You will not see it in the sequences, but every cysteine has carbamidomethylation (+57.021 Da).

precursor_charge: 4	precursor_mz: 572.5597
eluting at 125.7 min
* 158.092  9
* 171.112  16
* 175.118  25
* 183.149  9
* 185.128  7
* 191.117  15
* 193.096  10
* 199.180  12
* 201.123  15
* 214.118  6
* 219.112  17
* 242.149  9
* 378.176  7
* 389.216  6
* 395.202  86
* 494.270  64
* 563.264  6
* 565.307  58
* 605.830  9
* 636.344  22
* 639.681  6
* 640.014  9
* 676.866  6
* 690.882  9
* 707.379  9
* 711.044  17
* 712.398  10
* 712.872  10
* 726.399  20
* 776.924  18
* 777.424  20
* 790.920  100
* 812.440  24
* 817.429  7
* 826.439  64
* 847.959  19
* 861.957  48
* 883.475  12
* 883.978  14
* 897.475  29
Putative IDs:
* GVVDIGDRDRLLAAEAAAVGYR (high)
Chemical formula: C98H163N31O32
Monoisotopic mass: 2286.2080 Da
Bond coverage: 10 of 21
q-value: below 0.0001
Protein match: Desmoplakin b (LOC115591463, A0A671W225)
Position in protein: 3510-3531
Observed mass: 2286.210 Da
Residues whose order the peaks leave open: G1-V2, V3-D4, I5-A13, G20-Y21
Fragment matches: 175.118 y1; 395.202 y3; 494.270 y4; 565.307 y5; 636.344 y6; 707.379 y7; 639.681 y18+++; 711.044 y20+++; 690.882 b13++; 726.399 b14++; 790.920 b15++; 826.439 b16++; 861.957 b17++; 897.475 b18++; 158.092 y1-NH3; 378.176 y3-NH3; 817.429 b16-H2O++; 171.112 IG internal; 185.128 LA internal; 214.118 AAA internal; 242.149 AAV internal; 640.014 y18+++ M+1

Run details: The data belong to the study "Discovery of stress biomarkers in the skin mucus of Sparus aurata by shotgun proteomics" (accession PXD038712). Organism of origin: Sparus aurata. Digestion of the proteins employed trypsin. The instrument used was Q Exactive.